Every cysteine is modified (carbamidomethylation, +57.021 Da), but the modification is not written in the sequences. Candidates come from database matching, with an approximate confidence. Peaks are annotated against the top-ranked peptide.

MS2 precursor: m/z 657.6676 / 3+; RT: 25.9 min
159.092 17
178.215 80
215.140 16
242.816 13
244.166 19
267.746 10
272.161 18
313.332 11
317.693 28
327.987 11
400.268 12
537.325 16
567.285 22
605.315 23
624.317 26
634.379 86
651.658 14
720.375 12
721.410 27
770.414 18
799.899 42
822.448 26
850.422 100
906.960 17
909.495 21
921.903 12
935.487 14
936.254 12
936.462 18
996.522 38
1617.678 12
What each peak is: immonium W at 159.092 | internal IT at 215.140 | y2 at 244.166 | b3 at 272.161 | y5++ at 317.693 | y3 at 400.268 | y4 at 537.325 | y14+++ at 567.285 | y5 at 634.379 | p-H2O+++ at 651.658 | y6 at 721.410 | y13++ at 799.899 | y14++ at 850.422 | y15++ at 906.960 | y8 at 909.495 | y9 at 996.522
Putative IDs:
- TGITCQKWSSTSPHRPK [firm, 99%]
Formula: C84H135N27O26S | Monoisotopic mass: 1969.9792 Da | Bonds covered: 10 of 16 | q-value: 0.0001 | Protein's organism: Macaca mulatta | Order taken from the database: T1-G2, C5-W8, S10-T11, P16-K17

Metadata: Organism(s): Macaca mulatta. Experimental condition: material: depleted plasma; health: cortical injury of primary motor cortex; time: 14 days after injury (before second infusion). Enzyme used for proteolysis: trypsin. MS/MS on Orbitrap Fusion Lumos, fragmentation by HCD.